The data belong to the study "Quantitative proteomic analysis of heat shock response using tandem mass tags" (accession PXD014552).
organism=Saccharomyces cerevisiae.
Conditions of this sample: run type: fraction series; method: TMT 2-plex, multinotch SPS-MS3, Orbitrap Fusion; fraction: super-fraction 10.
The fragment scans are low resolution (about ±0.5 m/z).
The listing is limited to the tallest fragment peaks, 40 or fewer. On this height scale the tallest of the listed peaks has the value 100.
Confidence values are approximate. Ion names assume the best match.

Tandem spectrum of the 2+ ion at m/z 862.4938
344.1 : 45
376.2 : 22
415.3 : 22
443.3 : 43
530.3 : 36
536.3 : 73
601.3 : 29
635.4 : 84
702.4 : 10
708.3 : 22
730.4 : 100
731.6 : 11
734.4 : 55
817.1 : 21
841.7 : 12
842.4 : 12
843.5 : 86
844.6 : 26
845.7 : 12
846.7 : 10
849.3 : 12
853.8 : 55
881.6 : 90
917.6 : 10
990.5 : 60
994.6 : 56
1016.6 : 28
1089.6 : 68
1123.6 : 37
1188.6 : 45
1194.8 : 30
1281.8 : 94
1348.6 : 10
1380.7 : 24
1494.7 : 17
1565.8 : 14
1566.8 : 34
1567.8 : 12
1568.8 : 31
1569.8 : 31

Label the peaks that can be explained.
y1 +K[+229.1629] at 376.2 | y2 +C[+57.0215] at 536.3 | y3 +V at 635.4 | y4 +V at 734.4 | y5 +F at 881.6 | y6 +I at 994.6 | y7 +E at 1123.6 | y8 +A at 1194.8 | y9 +S at 1281.8 | y10 +V at 1380.7 | b1 +[+229.1629]-N at 344.1 | b2 +V at 443.3 | b3 +S at 530.3 | b4 +A at 601.3 | b5 +E at 730.4 | b6 +I at 843.5 | b7 +F at 990.5 | b8 +V at 1089.6 | b9 +V at 1188.6 | b10 +C[+57.0215] at 1348.6 | a2 at 415.3 | a5 at 702.4 | prec-H2O²⁺ at 853.8 | b5 13C at 731.6 | b6 13C at 844.6

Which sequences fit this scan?
[+229.1629]-NVSAEIFVVC[+57.0215]K[+229.1629] 0.99

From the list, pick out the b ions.
b1, b2, b3, b4, b5, b6, b7, b8, b9 and b10.

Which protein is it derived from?
27S pre-rRNA (guanosine(2922)-2'-O)-methyltransferase (SPB1, P25582), residues 190 to 200.